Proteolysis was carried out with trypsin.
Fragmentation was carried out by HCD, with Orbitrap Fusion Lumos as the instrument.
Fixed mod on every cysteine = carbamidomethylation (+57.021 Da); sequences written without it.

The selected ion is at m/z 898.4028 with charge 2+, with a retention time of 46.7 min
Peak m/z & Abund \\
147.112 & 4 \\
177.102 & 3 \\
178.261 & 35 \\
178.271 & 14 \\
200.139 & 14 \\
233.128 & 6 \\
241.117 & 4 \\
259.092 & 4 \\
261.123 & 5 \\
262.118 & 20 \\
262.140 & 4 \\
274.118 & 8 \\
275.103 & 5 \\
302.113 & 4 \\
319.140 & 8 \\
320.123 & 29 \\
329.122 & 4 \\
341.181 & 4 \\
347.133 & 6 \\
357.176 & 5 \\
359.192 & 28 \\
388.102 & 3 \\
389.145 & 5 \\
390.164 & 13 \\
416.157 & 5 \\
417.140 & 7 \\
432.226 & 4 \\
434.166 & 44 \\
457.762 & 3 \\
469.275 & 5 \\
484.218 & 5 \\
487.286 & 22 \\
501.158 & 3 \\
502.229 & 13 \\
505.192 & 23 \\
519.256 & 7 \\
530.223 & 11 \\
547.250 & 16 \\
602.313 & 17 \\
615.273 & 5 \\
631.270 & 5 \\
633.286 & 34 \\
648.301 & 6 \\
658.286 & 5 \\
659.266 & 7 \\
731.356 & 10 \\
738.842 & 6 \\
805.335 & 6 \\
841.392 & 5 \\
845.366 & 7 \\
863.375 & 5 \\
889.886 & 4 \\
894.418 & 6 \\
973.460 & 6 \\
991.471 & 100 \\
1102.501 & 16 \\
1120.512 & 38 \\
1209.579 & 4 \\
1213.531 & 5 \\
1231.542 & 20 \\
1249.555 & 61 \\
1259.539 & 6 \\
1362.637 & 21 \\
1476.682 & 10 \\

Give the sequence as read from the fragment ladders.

Precursor: m/z 898.4028; charge: 2+; neutral mass: 1794.791 Da.

Here is the y series, read from the C-terminus and starting from water plus a proton (19.018):
y1 147.112: +128.094 = K
y2 262.140: +115.028 = D
y3 359.192: +97.052 = P
y4 487.286: +128.094 = K
y5 602.313: +115.027 = D
y6 731.356: +129.043 = E
y7 894.418: +163.062 = Y
y8 991.471: +97.053 = P
y9 1120.512: +129.041 = E
y10 1249.555: +129.043 = E
y11 1362.637: +113.082 = L/I
y12 1476.682: +114.045 = N
What is left from the last y ion to MH+: 319.12 = an unassigned stretch

b ions read from the N-terminal end; the starting point is a proton (1.007):
b? 320.123: +319.116 = an unassigned stretch
b? 434.166: +114.043 = N
b? 547.250: +113.084 = L/I
b? 805.335: +258.085 = perhaps E + E

These singly charged ions give only part of the sequence: <319.116>NLEEPYEDKPDK. Leu and Ile weigh the same, so both are written L.

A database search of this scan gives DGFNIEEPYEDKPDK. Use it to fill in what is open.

319.116 = DGF (calculated 319.117)
The whole peptide comes to 1794.795 Da, against 1794.791 measured.

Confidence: very strong
Fragment matches: y1 (147.112); y2 (262.140); y3 (359.192); y4 (487.286); y5 (602.313); y6 (731.356); y7 (894.418); y8 (991.471); y9 (1120.512); y10 (1249.555); y11 (1362.637); y12 (1476.682); y12++ (738.842); b3 (320.123); b4 (434.166); b5 (547.250); b7 (805.335); y3-H2O (341.181); y4-H2O (469.275); y8-H2O (973.460); y9-H2O (1102.501); y10-H2O (1231.542); b3-H2O (302.113); b4-H2O (416.157); b4-NH3 (417.140); b5-NH3 (530.223); b6-H2O (658.286); b6-NH3 (659.266); a5 (519.256); p-NH3++ (889.886); PY-CO internal (233.128); EE internal (259.092); PY internal (261.123); FN internal (262.118); GFN internal (319.140); NIE internal (357.176); EPY internal (390.164); GFNI internal (432.226); PYED internal (505.192); PYEDK internal (633.286)